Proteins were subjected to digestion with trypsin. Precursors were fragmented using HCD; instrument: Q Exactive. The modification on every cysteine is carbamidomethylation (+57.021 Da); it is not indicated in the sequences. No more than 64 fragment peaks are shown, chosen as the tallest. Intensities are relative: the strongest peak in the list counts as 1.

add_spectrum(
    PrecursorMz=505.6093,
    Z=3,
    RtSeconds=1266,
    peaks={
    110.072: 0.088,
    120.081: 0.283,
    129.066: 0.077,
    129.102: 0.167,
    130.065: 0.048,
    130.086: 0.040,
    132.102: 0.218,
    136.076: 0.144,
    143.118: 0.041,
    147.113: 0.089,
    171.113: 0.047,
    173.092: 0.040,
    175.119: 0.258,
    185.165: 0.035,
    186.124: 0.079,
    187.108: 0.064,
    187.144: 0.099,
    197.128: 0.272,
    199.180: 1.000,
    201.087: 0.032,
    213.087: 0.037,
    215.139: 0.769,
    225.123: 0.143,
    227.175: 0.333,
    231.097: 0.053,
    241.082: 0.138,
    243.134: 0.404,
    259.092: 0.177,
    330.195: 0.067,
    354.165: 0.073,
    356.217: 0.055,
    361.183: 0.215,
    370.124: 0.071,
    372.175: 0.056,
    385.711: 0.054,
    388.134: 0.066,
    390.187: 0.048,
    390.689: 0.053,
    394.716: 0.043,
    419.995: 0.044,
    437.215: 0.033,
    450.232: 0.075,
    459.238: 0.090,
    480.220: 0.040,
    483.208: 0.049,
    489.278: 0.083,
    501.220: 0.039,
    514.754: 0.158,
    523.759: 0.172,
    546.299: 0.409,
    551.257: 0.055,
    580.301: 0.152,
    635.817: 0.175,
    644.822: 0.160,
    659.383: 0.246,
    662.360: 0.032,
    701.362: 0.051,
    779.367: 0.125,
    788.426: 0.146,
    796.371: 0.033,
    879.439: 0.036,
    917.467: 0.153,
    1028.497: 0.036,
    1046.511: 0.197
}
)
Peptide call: LLEIEEELGKGER (firm, 99%)
Modifications: none
Calculated mass: 1513.7988 Da
Precursor error: +4.8 ppm
Intensity explained: 74%
Cleavages seen: 11 of 12
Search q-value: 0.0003
Neutral mass: 1513.806 Da
Order not shown by the fragments: G11-E12
Interpreted peaks: 175.119 [y1], 361.183 [y3], 489.278 [y4], 546.299 [y5], 659.383 [y6], 330.195 [y6 2+], 788.426 [y7], 394.716 [y7 2+], 917.467 [y8], 459.238 [y8 2+], 1046.511 [y9], 523.759 [y9 2+], 580.301 [y10 2+], 644.822 [y11 2+], 701.362 [y12 2+], 227.175 [b2], 356.217 [b3], 385.711 [y7-H2O 2+], 450.232 [y8-H2O 2+], 1028.497 [y9-H2O], 514.754 [y9-H2O 2+], 635.817 [y11-H2O 2+], 199.180 [a2], 143.118 [int. LG-CO], 171.113 [int. LG], 186.124 [int. GK], 215.139 [int. LE-CO], 225.123 [int. LE-H2O], 231.097 [int. EE-CO], 241.082 [int. EE-H2O], 243.134 [int. LE], 259.092 [int. EE], 354.165 [int. EIE-H2O], 370.124 [int. EEE-H2O], 372.175 [int. EIE], 388.134 [int. EEE], 501.220 [int. EIEE]